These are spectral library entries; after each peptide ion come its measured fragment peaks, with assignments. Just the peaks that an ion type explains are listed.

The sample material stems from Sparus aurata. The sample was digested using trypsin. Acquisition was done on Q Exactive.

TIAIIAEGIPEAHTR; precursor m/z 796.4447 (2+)
1080.539;62 y10
1009.502;40 y9
880.463;69 y8
710.355;100 y6
399.259;28 b4
371.266;27 a4
286.176;70 b3
215.139;74 b2
187.144;30 a2
Estimated probability: 0.99